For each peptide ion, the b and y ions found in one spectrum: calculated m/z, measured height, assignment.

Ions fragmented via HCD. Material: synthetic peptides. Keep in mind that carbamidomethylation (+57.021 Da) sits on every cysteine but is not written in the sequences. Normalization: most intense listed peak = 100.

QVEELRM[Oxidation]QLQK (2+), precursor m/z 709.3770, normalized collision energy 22
147.113 42 y1
275.171 76 y2
388.255 37 y3
636.324 100 b10^2
645.348 65 y10^2
1143.583 76 b9
1190.620 42 y9
1271.641 45 b10

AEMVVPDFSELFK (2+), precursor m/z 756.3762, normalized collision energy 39
147.113 7 y1
201.087 100 b2
294.181 12 y2
332.127 63 b3
407.265 10 y3
431.196 14 b4
491.748 4 y8^2
536.308 5 y4
623.340 9 y5
770.408 14 y6
885.435 7 y7
982.488 40 y8
1081.556 9 y9
1180.625 1 y10

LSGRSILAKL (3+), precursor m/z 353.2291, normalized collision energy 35
132.102 25 y1
201.123 8 b2
251.143 5 b5^2
260.197 27 y2
331.234 8 y3
414.246 9 b4
472.798 4 y9^2
501.278 56 b5
614.362 100 b6
727.446 5 b7

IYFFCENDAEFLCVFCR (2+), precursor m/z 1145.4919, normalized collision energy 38
175.119 33 y1
277.155 100 b2
335.150 23 y2
424.223 17 b3
482.218 38 y3
581.286 24 y4
741.317 47 y5
854.401 33 y6
1001.470 48 y7
1130.512 35 y8
1201.549 47 y9
1316.576 13 y10
1430.619 16 y11
1559.662 8 y12
1719.692 7 y13

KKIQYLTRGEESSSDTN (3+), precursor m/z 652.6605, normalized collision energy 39
129.102 100 b2^2
133.061 44 y1
234.108 6 y2
257.197 29 b2
370.281 19 b3
498.340 4 b4
609.354 15 b10^2
661.403 5 b5
673.875 30 b11^2
717.391 22 b12^2
760.907 16 b13^2
804.423 10 b14^2
861.936 27 b15^2

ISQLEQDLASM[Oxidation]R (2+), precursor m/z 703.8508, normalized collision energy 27
175.119 7 y1
201.123 9 b2
322.154 9 y2
329.182 50 b3
409.186 45 y3
418.700 2 y7^2
442.266 23 b4
480.223 47 y4
483.221 2 y8^2
539.763 7 y9^2
571.309 14 b5
593.308 29 y5
603.793 25 y10^2
647.309 21 y11^2
699.367 6 b6
708.334 43 y6
814.394 9 b7
836.393 73 y7
927.478 4 b8
965.436 100 y8
998.515 4 b9
1078.520 64 y9
1206.578 9 y10
1293.610 9 y11

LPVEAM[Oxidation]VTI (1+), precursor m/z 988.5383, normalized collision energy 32
132.102 1 y1
211.144 48 b2
233.150 10 y2
310.213 27 b3
332.218 5 y3
439.255 79 b4
479.253 7 y4
510.292 74 b5
550.291 3 y5
657.328 100 b6
756.396 35 b7
857.444 7 b8
875.454 9 y8